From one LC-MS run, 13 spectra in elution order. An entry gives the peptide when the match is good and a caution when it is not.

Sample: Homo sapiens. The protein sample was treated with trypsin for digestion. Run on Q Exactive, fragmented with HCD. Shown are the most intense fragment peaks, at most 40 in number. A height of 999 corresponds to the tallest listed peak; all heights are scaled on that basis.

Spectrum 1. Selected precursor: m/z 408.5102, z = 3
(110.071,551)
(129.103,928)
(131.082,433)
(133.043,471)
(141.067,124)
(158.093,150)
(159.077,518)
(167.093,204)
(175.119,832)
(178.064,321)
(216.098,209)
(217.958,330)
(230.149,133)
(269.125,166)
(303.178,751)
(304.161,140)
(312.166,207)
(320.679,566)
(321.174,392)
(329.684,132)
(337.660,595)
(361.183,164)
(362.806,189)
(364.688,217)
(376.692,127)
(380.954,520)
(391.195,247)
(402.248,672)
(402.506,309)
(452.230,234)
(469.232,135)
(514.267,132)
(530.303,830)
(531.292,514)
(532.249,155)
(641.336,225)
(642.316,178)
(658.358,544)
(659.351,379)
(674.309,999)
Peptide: C[+57.0215]C[+57.0215]TKPE[+57.0215]SER
Probability: 0.70
Precursor neutral mass: 1222.509 Da
Fragment ions: 175.12 (y1) | 304.16 (y2) | 391.20 (y3) | 674.31 (y5) | 337.66 (y5^2) | 452.23 (y7^2) | 532.25 (y8^2) | 158.09 (y1-17) | 133.04 (a1) | 402.51 (prec-18^3)

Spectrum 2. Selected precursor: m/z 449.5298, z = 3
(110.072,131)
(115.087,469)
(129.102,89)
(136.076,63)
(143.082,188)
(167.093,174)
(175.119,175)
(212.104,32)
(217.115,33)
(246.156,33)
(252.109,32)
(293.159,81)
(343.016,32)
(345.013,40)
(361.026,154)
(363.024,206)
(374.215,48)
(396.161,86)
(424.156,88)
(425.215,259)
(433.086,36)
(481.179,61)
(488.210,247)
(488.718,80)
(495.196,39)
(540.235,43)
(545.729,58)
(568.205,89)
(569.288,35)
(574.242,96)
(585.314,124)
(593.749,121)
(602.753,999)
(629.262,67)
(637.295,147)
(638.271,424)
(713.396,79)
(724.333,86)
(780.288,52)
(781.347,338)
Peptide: AAGGDH[+57.0215]GSPDSYR
Probability: 0.70
Precursor neutral mass: 1345.568 Da
Fragment ions: 175.12 (y1) | 425.22 (y3) | 637.30 (y5) | 781.35 (y7) | 545.73 (y9^2) | 574.24 (y10^2) | 602.75 (y11^2) | 638.27 (y12^2) | 143.08 (b2) | 593.75 (y11-18^2) | 629.26 (y12-18^2) | 115.09 (a2) | 252.11 (int H[+57.0215]G) | 424.16 (int GGDH[+57.0215]) | 110.07 (H immonium) | 136.08 (Y immonium)

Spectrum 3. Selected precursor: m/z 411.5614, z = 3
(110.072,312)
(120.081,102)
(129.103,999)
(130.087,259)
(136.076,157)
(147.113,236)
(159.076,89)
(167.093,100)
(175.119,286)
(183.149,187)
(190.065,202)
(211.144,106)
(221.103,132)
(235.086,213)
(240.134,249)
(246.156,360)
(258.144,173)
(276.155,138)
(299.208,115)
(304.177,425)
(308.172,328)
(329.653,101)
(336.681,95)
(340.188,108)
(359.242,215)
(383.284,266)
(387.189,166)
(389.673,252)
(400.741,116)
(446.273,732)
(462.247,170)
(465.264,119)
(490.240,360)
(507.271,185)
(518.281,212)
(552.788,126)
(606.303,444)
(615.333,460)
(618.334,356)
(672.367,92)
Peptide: RFE[+57.0215]KPLEEK
Probability: 0.45
Also possible: [+57.0215]-RFEKPLEEK - 0.30
The peaks do not settle the modification site.
Precursor neutral mass: 1231.662 Da
Fragment ions (top candidate): 147.11 (y1) | 276.16 (y2) | 518.28 (y4) | 615.33 (y5) | 308.17 (y5^2) | 304.18 (b2) | 490.24 (b3) | 618.33 (b4) | 129.10 (y1-18) | 130.09 (y1-17) | 258.14 (y2-18) | 387.19 (y3-18) | 462.25 (a3) | 340.19 (int PLE) | 120.08 (F immonium)

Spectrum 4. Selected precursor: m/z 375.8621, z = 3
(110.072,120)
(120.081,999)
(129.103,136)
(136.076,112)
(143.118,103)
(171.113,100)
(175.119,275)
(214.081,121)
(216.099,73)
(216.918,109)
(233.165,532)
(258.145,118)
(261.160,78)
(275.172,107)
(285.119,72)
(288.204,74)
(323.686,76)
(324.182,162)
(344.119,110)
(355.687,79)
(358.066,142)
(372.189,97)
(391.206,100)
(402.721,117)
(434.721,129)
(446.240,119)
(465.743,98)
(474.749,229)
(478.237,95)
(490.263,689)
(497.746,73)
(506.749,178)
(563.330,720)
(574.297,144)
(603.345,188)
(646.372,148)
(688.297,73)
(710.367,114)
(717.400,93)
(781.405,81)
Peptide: IGSSAM[+15.9949]PYKR
Probability: 0.99
Calculated monoisotopic mass: 1124.5648 Da; Precursor mass error: -0.3 ppm; Species: Homo sapiens; Precursor neutral mass: 1124.564 Da
Fragment ions: 175.12 (y1) | 563.33 (y4) | 710.37 (y5) | 355.69 (y5^2) | 781.41 (y6) | 391.21 (y6^2) | 434.72 (y7^2) | 478.24 (y8^2) | 506.75 (y9^2) | 171.11 (b2) | 258.15 (b3) | 646.37 (y5-64) | 323.69 (y5-64^2) | 402.72 (y7-64^2) | 446.24 (y8-64^2) | 474.75 (y9-64^2) | 497.75 (y9-18^2) | 143.12 (a2) | 136.08 (Y immonium)

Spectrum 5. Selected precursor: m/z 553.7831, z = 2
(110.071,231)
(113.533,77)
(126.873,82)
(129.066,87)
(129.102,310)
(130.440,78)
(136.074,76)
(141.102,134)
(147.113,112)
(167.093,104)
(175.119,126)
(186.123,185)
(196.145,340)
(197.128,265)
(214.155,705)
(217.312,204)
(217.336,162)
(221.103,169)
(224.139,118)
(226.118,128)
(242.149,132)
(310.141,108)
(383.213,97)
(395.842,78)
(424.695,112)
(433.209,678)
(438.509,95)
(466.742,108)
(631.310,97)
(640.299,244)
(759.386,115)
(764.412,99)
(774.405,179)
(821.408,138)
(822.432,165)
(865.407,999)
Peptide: QIPQATASM[+31.9898]K
Probability: 0.40
Precursor neutral mass: 1105.552 Da
Fragment ions: 147.11 (y1) | 310.14 (y2) | 640.30 (y6) | 865.41 (y8) | 433.21 (y8^2) | 242.15 (b2) | 129.10 (y1-18) | 424.70 (y8-17^2) | 224.14 (b2-18) | 214.16 (a2) | 226.12 (int PQ)

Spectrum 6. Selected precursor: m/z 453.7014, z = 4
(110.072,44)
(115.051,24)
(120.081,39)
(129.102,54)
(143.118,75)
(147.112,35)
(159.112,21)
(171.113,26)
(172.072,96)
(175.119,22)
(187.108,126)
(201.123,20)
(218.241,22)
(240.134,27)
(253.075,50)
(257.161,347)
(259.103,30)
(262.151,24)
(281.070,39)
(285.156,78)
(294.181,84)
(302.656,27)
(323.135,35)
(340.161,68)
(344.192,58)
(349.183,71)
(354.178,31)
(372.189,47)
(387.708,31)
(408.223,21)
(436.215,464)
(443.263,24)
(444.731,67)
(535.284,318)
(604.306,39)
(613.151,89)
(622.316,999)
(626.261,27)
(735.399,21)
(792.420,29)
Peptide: not identified
Precursor neutral mass: 1810.776 Da

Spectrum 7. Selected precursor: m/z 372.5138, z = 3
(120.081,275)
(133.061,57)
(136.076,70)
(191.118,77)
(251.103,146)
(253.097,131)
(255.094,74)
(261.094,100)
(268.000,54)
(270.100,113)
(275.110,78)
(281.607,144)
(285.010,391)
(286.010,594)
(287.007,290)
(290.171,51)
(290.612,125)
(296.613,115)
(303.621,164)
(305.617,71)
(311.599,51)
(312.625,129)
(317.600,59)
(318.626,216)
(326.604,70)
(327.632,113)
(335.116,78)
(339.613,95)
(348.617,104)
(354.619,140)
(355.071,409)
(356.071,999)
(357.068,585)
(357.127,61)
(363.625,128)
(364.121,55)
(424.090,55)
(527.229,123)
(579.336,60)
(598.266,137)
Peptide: unknown
Precursor neutral mass: 1114.520 Da

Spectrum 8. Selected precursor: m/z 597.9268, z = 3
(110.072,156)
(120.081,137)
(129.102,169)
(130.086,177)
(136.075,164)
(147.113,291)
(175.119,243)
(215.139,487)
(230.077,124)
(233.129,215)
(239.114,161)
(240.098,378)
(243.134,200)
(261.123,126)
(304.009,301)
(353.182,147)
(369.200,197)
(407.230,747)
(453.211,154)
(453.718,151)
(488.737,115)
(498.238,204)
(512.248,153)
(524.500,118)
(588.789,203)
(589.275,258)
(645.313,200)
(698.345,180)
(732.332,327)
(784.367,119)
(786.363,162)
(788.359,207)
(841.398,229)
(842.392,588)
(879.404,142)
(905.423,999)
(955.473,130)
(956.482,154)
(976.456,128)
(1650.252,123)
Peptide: IEDDNDNAPYFEH[+57.0215]R
Probability: 0.75
Precursor neutral mass: 1790.759 Da
Fragment ions: 175.12 (y1) | 369.20 (y2) | 498.24 (y3) | 645.31 (y4) | 905.42 (y6) | 453.21 (y6^2) | 976.46 (y7) | 488.74 (y7^2) | 243.13 (b2) | 215.14 (a2) | 110.07 (H immonium) | 120.08 (F immonium) | 136.08 (Y immonium)

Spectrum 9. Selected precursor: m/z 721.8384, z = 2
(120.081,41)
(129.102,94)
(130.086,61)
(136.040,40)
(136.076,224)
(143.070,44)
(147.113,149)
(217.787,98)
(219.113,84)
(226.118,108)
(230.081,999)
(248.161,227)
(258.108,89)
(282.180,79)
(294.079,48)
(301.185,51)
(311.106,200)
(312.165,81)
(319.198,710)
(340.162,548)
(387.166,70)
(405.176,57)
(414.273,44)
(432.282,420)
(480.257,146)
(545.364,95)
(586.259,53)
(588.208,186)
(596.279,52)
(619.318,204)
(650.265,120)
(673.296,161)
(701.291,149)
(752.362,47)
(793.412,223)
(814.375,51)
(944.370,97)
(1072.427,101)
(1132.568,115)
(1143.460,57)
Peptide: YM[+15.9949]PQNPC[+47.9847]IIATK
Probability: 0.90
Calculated monoisotopic mass: 1441.6581 Da; Precursor mass error: +2.8 ppm; Species: Homo sapiens; Precursor neutral mass: 1441.662 Da
Fragment ions: 147.11 (y1) | 248.16 (y2) | 319.20 (y3) | 432.28 (y4) | 545.36 (y5) | 793.41 (y7) | 1132.57 (y10) | 311.11 (b2) | 650.27 (b5) | 129.10 (y1-18) | 130.09 (y1-17) | 301.19 (y3-18) | 414.27 (y4-18) | 586.26 (b5-64) | 226.12 (int PQ) | 340.16 (int PQN) | 588.21 (int PQNPC[+47.9847]) | 701.29 (int PQNPC[+47.9847]I) | 136.08 (Y immonium)

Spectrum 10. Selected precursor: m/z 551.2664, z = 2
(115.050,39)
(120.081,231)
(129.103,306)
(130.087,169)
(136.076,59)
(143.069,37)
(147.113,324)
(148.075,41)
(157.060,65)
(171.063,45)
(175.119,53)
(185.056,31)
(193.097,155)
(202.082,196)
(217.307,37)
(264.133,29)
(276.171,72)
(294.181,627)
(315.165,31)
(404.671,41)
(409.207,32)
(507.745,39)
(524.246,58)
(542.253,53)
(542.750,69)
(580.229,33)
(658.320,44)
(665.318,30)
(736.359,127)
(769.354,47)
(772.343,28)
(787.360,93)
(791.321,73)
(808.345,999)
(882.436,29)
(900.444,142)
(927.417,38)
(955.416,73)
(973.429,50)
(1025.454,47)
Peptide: SNLENIDFK with a sodium ion in place of a proton (+21.982 Da); the site is not settled
Probability: 0.90
Species: Homo sapiens; Precursor neutral mass: 1100.518 Da
Fragment ions: 147.11 (y1) | 294.18 (y2) | 409.21 (y3) | 787.36 (y6) | 900.44 (y7) | 507.75 (y8^2) | 202.08 (b2) | 315.17 (b3) | 580.23 (b5) | 808.35 (b7) | 955.42 (b8) | 129.10 (y1-18) | 130.09 (y1-17) | 276.17 (y2-18) | 769.35 (y6-18) | 882.44 (y7-18) | 185.06 (b2-17) | 791.32 (b7-17) | 927.42 (a8) | 542.25 (prec-18^2) | 542.75 (prec-17^2) | 120.08 (F immonium)

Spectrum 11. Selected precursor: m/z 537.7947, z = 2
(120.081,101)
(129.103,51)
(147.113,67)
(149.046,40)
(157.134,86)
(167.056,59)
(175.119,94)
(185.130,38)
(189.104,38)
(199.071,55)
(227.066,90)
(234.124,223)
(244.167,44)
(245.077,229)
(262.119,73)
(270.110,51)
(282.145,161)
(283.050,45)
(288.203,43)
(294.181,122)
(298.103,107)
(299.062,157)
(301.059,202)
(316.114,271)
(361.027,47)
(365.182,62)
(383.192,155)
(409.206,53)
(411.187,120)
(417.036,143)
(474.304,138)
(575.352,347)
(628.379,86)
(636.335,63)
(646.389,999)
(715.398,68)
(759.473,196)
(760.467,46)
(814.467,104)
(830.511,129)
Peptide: EE[+57.0215]LARMLR
Probability: 0.35
Also possible: E[+57.0215]ELARMLR - 0.20; [+57.0215]-EELARMLR - 0.15
The peaks do not settle the modification site.
Precursor neutral mass: 1073.575 Da
Fragment ions (top candidate): 175.12 (y1) | 288.20 (y2) | 575.35 (y4) | 646.39 (y5) | 759.47 (y6) | 316.11 (b2) | 298.10 (b2-18) | 411.19 (b3-18) | 157.13 (int LA-28) | 185.13 (int LA)

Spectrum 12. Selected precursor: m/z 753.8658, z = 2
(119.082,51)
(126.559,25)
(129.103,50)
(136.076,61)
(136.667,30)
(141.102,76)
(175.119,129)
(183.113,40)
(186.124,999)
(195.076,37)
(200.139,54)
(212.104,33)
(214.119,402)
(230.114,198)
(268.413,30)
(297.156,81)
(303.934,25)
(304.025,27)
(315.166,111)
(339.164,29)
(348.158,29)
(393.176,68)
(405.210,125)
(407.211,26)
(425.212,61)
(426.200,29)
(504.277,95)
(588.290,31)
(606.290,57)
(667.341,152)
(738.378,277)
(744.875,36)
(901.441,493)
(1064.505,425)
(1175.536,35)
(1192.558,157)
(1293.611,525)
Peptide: [+57.0215]-GVTQYYAYVTER
Probability: 0.60
Precursor neutral mass: 1505.717 Da
Fragment ions: 175.12 (y1) | 405.21 (y3) | 504.28 (y4) | 667.34 (y5) | 738.38 (y6) | 901.44 (y7) | 1064.51 (y8) | 1192.56 (y9) | 1293.61 (y10) | 214.12 (b2) | 315.17 (b3) | 606.29 (b5) | 1175.54 (y9-17) | 297.16 (b3-18) | 425.21 (b4-18) | 426.20 (b4-17) | 186.12 (a2) | 212.10 (int TQ-18) | 230.11 (int TQ) | 393.18 (int TQY) | 136.08 (Y immonium)

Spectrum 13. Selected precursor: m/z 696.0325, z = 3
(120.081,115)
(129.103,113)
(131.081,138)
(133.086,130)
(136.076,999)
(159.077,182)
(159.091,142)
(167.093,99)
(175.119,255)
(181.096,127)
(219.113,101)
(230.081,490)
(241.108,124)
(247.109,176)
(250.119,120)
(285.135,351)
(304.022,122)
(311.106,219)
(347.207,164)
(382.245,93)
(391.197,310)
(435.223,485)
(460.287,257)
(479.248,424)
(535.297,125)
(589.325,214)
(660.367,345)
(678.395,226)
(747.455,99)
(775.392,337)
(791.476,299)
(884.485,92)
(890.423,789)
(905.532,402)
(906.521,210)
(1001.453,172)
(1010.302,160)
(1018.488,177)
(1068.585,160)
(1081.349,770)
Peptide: SAIVH[+57.0215]LINYQDDAELATR
Probability: 0.35
Precursor neutral mass: 2085.076 Da
Fragment ions: 175.12 (y1) | 347.21 (y3) | 460.29 (y4) | 589.33 (y5) | 660.37 (y6) | 775.39 (y7) | 890.42 (y8) | 1018.49 (y9) | 159.08 (b2) | 678.40 (b6) | 791.48 (b7) | 905.53 (b8) | 1068.59 (b9) | 1001.45 (y9-17) | 131.08 (a2) | 391.20 (int INY) | 535.30 (int H[+57.0215]LIN) | 136.08 (Y immonium)